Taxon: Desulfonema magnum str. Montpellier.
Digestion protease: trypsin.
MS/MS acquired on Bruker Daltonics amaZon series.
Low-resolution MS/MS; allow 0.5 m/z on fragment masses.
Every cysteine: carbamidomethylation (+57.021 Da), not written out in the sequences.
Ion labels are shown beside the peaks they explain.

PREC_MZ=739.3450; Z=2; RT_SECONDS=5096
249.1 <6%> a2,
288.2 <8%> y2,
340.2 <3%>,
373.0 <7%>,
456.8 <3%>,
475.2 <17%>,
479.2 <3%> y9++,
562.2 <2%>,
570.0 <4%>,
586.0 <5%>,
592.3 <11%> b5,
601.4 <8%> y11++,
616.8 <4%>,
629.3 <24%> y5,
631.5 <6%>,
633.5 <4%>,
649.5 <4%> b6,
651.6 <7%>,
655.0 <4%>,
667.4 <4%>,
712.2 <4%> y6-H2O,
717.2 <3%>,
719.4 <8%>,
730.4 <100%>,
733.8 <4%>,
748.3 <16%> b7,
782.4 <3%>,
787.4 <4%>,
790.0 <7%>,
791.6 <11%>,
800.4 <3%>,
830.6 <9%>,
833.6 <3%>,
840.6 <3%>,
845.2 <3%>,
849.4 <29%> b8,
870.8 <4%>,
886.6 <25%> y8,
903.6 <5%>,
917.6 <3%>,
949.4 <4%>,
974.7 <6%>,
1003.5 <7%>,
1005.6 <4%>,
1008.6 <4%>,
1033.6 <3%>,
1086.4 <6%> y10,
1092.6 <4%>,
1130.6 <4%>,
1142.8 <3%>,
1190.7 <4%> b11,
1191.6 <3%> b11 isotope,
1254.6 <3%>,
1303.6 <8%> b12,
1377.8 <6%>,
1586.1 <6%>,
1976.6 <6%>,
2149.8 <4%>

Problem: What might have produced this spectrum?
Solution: {"LYDEAGVTPEDIR": "near certain, 99%"}

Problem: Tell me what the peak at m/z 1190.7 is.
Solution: The peak at m/z 1190.7 comes from b11, that is, the first 11 residues (LYDEAGVTPED), charge 1+.

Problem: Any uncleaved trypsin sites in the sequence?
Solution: No.